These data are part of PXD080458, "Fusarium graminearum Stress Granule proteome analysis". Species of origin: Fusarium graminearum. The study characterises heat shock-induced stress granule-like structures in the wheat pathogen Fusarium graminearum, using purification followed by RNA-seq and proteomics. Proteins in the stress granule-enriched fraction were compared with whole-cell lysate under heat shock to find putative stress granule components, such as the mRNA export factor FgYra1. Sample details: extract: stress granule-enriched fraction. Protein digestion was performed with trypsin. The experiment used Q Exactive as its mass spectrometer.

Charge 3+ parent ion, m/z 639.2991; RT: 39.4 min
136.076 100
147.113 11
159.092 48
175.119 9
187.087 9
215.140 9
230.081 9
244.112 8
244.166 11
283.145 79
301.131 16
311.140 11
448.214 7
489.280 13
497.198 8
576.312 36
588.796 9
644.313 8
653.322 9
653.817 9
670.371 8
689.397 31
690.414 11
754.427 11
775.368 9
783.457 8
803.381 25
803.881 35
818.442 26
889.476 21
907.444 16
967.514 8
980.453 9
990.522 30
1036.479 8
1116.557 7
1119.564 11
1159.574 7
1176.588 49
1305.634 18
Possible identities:
1. FYGGWEGETAELSGERK (very strong, 99%)
Elemental formula: C85H122N22O29 | Calculated monoisotopic mass: 1914.8748 Da | Mass error: +0.3 ppm | Matched intensity: 77% | Bonds covered: 11 of 16 | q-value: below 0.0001 | Protein match: ATP synthase mitochondrial F1 complex assembly factor 1 (FUG_LOCUS472494, A0A2H3GNX0) | Position in protein: 286-302
Marked peaks:
- 136.076: imm Y
- 147.113: y1
- 159.092: imm W
- 283.145: a2
- 301.131: int GGW
- 311.140: b2
- 489.280: y4
- 576.312: y5
- 588.796: y11^2
- 644.313: y12-H2O^2
- 653.322: y12^2
- 689.397: y6
- 803.381: y15^2
- 803.881: y15^2 iso1
- 818.442: y7
- 889.476: y8
- 990.522: y9
- 1119.564: y10
- 1159.574: y11-NH3
- 1176.588: y11
- 1305.634: y12